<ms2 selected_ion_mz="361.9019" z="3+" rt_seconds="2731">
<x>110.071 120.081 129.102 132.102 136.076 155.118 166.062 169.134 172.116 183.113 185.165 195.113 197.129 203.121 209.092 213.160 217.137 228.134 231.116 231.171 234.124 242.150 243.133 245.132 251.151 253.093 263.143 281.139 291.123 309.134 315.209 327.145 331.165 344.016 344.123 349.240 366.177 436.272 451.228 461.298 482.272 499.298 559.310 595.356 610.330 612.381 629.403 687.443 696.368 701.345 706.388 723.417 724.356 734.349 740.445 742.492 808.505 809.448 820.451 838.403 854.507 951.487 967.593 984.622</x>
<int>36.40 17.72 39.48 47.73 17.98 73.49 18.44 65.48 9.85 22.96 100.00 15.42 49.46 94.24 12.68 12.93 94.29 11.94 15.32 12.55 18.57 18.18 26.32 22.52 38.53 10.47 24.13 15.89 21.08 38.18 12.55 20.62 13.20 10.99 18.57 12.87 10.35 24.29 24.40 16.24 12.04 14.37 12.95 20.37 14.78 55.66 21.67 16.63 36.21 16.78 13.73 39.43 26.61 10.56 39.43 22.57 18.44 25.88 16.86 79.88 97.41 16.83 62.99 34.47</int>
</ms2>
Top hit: VINKKQLQL (0.98)
PTMs: none
Formula: C49H90N14O13
Mass error: +2.5 ppm
Intensity explained: 24%
Backbone bonds with an ion: 4 of 8
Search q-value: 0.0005
Organism: Homo sapiens
Precursor neutral mass: 1082.684 Da
Residues the ladder does not order: N3-K4, K5-Q8
Ions assigned: {"132.102": "y1", "185.165": "a2", "213.160": "b2", "242.150": "y2-H2O", "243.133": "y2-NH3", "436.272": "y7++", "499.298": "int. NKKQ", "629.403": "y5", "854.507": "y7-NH3", "967.593": "y8-NH3", "984.622": "y8"}

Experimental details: Derived from Homo sapiens. Experimental condition: material: primary tumor tissue (colon); clinical group: colorectal adenocarcinoma; extract: HLA class I peptides (W6/32 immunoprecipitation). The peptides were analyzed without enzymatic digestion. Instrument used: Orbitrap Ascend.